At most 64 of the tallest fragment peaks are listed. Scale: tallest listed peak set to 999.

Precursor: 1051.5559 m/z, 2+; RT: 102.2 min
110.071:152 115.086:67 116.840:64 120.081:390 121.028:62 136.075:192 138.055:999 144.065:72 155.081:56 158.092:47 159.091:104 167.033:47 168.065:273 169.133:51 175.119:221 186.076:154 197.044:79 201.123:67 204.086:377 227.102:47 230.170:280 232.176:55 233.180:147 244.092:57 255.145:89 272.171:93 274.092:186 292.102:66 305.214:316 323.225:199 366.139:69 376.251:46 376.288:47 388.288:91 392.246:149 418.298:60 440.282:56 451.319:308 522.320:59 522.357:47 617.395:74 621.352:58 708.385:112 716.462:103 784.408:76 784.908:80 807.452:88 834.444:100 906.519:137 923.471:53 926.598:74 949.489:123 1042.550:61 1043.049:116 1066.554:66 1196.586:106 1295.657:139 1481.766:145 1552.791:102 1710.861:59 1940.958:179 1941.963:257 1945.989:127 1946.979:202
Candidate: [+304.2071]-SGTASVVC[+57.0215]LLNNFYPR
Conf.: 0.99
Elemental formula: C87[13C]7H149N23[15N]2O27S; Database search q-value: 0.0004
Fragment assignments: 120.081 [imm(F)], 305.214 [cleaved tag], 175.119 [y1], 136.075 [imm(Y)], 392.246 [b1], 1481.766 [y12], 1295.657 [y10], 906.519 [b7], 1043.049 [p-NH3++], 708.385 [b5], 1196.586 [y9], 1552.791 [y13], 272.171 [y2], 255.145 [y2-NH3], 807.452 [b6], 1066.554 [b8], 1042.550 [p-H2O++], 1710.861 [y15], 522.320 [a3], 621.352 [b4], 923.471 [y7], 158.092 [y1-NH3]

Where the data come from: Derived from Homo sapiens. Digestion enzyme: trypsin. Precursors were fragmented using HCD; instrument: Orbitrap Exploris 480.